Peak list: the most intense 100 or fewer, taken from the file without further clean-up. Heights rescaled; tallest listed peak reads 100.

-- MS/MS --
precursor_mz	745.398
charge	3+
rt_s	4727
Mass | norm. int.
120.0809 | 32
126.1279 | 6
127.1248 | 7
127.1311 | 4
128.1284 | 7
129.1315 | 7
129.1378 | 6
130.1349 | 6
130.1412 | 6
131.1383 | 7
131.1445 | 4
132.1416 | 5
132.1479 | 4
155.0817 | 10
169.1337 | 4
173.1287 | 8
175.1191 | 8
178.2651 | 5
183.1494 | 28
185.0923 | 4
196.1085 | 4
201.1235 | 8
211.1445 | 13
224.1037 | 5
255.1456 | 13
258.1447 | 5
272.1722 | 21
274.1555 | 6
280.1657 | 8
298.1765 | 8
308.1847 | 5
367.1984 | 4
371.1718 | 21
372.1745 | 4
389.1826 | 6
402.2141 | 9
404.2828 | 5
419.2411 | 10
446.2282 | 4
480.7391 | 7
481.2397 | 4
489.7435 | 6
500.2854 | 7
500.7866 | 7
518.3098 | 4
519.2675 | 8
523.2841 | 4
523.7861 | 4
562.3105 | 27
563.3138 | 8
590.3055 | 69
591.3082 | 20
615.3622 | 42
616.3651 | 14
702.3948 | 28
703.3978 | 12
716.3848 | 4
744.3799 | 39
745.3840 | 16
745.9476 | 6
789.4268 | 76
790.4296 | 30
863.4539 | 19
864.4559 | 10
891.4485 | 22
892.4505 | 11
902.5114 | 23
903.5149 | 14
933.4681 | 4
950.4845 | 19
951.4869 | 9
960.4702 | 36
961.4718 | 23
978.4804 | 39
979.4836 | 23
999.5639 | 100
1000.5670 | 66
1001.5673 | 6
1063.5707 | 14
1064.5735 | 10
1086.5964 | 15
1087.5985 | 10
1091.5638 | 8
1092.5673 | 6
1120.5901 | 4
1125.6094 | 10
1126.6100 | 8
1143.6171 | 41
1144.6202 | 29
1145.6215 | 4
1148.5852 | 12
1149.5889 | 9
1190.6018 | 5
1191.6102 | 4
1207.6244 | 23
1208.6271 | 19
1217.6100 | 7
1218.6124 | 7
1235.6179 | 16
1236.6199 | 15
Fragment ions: 175.1191 y1 +R, 272.1722 y2 +P, 419.2411 y3 +F, 518.3098 y4 +V, 615.3622 y5 +P, 308.1847 y5^2+, 702.3948 y6 +S, 789.4268 y7 +S, 902.5114 y8 +L, 999.5639 y9 +P, 500.2854 y9^2+, 1086.5964 y10 +S, 1143.6171 y11 +G, 519.2675 b5, 590.3055 b6 +A, 891.4485 b9 +PGF, 446.2282 b9^2+, 978.4804 b10 +S, 489.7435 b10^2+, 1091.5638 b11 +L, 1148.5852 b12 +G, 1235.6179 b13 +S, 255.1456 y2-17, 402.2141 y3-17, 1125.6094 y11-18, 960.4702 b10-18, 480.7391 b10-18^2+, 1217.6100 b13-18, 562.3105 a6, 863.4539 a9, 950.4845 a10, 1063.5707 a11, 1120.5901 a12, 1207.6244 a13, 155.0817 int(PG), 173.1287 int(SL-28), 183.1494 int(PL-28), 185.0923 int(SP), 201.1235 int(SL), 211.1445 int(PL), 258.1447 int(SLG), 280.1657 int(SPL-18), 298.1765 int(SPL), 389.1826 int(PGFS), 120.0809 F immonium, 126.1279 reporter ion, 127.1248 reporter ion, 127.1311 reporter ion, 128.1284 reporter ion, 129.1315 reporter ion, 129.1378 reporter ion, 130.1349 reporter ion, 130.1412 reporter ion, 131.1383 reporter ion, 131.1445 reporter ion, 132.1416 reporter ion, 132.1479 reporter ion, 481.2397 b10-18^2+ 13C, 500.7866 y9^2+ 13C, 563.3138 a6 13C, 591.3082 b6 13C, 616.3651 y5 13C, 703.3978 y6 13C, 790.4296 y7 13C, 864.4559 a9 13C, 892.4505 b9 13C, 903.5149 y8 13C, 951.4869 a10 13C, 961.4718 b10-18 13C, 979.4836 b10 13C, 1000.5670 y9 13C, 1001.5673 y9 13C2, 1064.5735 a11 13C, 1087.5985 y10 13C, 1092.5673 b11 13C, 1126.6100 y11-18 13C, 1144.6202 y11 13C, 1145.6215 y11 13C2, 1149.5889 b12 13C, 1208.6271 a13 13C, 1218.6124 b13-18 13C, 1236.6199 b13 13C
Possible sequences:
* RTFGGAPGFSLGSPLSSPVFPR [99%]
PTMs: none
Elemental formula: C103H156N28O28
Monoisotopic mass: 2233.1644 Da
Protein: Desmin (Des, P31001)
Residues: 16-37

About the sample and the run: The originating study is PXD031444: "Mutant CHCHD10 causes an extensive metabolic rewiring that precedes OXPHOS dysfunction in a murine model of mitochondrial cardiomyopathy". The origin of the sample is Mus musculus. Sample conditions: material: heart. Digest: trypsin. The peptide ions were fragmented by HCD; the mass spectrometer was Orbitrap Fusion Lumos.